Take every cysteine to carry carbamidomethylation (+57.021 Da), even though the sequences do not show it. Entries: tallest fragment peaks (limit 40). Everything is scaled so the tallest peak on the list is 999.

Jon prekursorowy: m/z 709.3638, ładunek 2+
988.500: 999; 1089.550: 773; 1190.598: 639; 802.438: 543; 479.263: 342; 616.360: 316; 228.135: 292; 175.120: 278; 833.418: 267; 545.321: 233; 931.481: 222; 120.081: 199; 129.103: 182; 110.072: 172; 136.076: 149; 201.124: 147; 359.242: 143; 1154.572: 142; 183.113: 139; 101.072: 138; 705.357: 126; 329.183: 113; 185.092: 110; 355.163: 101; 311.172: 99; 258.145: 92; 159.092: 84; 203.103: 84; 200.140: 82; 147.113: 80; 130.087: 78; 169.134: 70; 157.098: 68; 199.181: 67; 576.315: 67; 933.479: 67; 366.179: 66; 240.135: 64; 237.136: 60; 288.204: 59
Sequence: AGVTTGEWAWALR (prob. 99%)
PTMs: none
Source protein: Methylmalonyl-CoA mutase (scpA1, A0ABY3YWQ3)
Residues: 474-486
Measured neutral mass: 1416.713 Da
Residues whose order the peaks leave open: A1-V3
What each peak is: 988.500 -> y8, 1089.550 -> y9, 1190.598 -> y10, 802.438 -> y6, 616.360 -> y5, 228.135 -> b3, 175.120 -> y1, 545.321 -> y4, 931.481 -> y7, 129.103 -> int. GV-CO, 201.124 -> int. VT, 359.242 -> y3, 183.113 -> int. VT-H2O, 101.072 -> a2, 329.183 -> b4, 185.092 -> int. TT-H2O, 311.172 -> b4-H2O, 258.145 -> int. GVT, 159.092 -> W immonium, 203.103 -> int. TT, 200.140 -> a3, 157.098 -> int. GV, 240.135 -> int. GVT-H2O, 288.204 -> y2

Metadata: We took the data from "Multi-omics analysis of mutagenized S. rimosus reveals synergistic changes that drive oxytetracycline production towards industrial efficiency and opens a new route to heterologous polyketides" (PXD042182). Organism(s): Streptomyces rimosus subsp. rimosus. Sample details: material: cells. Protease used: trypsin. MS instrument: Q Exactive HF. The software merged each recognised isotope cluster into one peak at charge 1.